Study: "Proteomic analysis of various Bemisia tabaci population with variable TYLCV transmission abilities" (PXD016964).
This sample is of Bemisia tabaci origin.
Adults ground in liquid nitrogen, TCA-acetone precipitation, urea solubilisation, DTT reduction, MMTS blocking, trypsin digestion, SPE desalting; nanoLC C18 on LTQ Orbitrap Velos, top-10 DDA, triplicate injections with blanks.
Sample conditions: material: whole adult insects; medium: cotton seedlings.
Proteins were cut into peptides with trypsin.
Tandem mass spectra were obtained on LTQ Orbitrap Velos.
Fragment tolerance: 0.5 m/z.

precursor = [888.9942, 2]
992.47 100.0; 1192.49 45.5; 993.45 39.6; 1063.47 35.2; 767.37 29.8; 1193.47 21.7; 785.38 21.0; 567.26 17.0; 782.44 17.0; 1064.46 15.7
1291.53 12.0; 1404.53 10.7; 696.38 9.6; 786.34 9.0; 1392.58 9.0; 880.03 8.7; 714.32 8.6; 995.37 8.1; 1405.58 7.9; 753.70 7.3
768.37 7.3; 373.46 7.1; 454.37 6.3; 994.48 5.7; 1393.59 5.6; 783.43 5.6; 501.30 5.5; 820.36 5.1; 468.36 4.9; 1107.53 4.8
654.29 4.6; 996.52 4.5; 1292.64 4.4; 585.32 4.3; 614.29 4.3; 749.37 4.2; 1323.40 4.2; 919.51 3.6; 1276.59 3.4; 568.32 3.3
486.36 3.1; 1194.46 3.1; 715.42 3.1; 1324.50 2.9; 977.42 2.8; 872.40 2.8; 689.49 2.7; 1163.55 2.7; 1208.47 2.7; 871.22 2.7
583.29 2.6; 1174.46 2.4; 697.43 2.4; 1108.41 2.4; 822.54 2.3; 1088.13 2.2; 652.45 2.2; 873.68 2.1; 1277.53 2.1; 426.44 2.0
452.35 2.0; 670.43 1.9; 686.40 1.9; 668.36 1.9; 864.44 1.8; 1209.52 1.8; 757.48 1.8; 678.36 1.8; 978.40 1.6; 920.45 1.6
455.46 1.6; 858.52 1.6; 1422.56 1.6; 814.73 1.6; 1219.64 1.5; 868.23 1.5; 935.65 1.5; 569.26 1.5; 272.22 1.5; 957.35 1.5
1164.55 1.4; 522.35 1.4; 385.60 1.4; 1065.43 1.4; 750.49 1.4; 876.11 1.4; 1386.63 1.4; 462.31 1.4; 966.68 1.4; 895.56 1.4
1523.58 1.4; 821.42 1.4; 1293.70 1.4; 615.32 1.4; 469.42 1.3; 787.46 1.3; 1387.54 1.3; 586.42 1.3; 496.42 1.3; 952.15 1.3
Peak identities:
501.30: y5
614.29: y6 +L
782.44: y8 +PA
992.47: y10 +PL
1063.47: y11 +A
1192.49: y12 +E
1291.53: y13 +V
1392.58: y14 +T
585.32: b6
714.32: b7 +E
785.38: b8 +A
995.37: b10 +PL
1163.55: b12 +PA
1276.59: b13 +L
1404.53: b15 +GA
1174.46: y12-H2O
567.26: b6-H2O
696.38: b7-H2O
767.37: b8-H2O
977.42: b10-H2O
880.03: precursor-H2O²⁺
568.32: b6-H2O+i
586.42: b6+i
615.32: y6+i
697.43: b7-H2O+i
715.42: b7+i
768.37: b8-H2O+i
783.43: y8+i
786.34: b8+i
978.40: b10-H2O+i
993.45: y10+i
996.52: b10+i
1064.46: y11+i
1164.55: b12+i
1193.47: y12+i
1277.53: b13+i
1292.64: y13+i
1393.59: y14+i
1405.58: b15+i
Best hit: DGVLTVEAPLPALGAPEK
Confidence in the match: 99%
Modified residues: none | Calculated mass: 1775.9669 Da | Precursor mass error: +3.9 ppm | Bond coverage: 9 of 17 | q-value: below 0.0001 | Source protein: SHSP domain-containing protein (BEMITA_LOCUS8187, A0A9P0F2N6) | Taxon: Bemisia tabaci | Precursor neutral mass: 1775.974 Da | Stretches of unproven order: D1-L4, P9-L10, P11-A12, G14-A15, P16-K18